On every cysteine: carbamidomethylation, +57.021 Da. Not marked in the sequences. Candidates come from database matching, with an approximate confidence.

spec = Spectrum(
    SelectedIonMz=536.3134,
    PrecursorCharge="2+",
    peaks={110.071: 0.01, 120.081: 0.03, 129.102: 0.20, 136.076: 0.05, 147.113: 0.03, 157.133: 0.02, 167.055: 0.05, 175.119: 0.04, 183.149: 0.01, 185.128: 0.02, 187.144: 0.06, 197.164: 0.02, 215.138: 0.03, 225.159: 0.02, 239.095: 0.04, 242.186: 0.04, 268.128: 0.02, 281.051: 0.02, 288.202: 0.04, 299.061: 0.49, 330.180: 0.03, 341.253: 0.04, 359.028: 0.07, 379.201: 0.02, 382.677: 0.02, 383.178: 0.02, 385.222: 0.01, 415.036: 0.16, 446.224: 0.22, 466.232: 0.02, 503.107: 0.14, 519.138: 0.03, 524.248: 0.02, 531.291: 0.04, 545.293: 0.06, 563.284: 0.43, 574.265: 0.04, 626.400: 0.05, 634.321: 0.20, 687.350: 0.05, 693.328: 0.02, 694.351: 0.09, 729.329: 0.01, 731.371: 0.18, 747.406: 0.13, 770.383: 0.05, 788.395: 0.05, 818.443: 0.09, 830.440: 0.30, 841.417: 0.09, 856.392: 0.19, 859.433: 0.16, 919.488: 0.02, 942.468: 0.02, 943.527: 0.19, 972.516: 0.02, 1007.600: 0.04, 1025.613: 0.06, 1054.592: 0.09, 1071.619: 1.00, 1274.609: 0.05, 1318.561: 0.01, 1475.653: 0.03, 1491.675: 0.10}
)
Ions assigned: 147.113 y1, 446.224 y4, 545.293 y5, 731.371 y6, 830.440 y7, 943.527 y8, 242.186 b2, 341.253 b3, 626.400 b5, 129.102 y1-H2O, 225.159 b2-NH3, 1071.619 precursor
Peptide candidates:
1. KLVWVPS(fo)SK (confidence 45%)
2. KLVWVPSS(fo)K (confidence 45%)
Localization is not certain.
Protein: Myosin-9 (Myh9, Q8VDD5)
Position in protein: 30-38
Taxon: Mus musculus
Measured neutral mass: 1070.612 Da

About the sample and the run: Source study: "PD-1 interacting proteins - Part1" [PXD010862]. The material is from Mus musculus. Sample details: material: CD4+ effector T cells; extract: Strep-Tactin affinity purification of PD-1 complexes. The proteins had been digested by trypsin. Instrument of acquisition: Orbitrap Fusion Lumos. Fragments with a clear isotope pattern were recalculated as singly charged ions.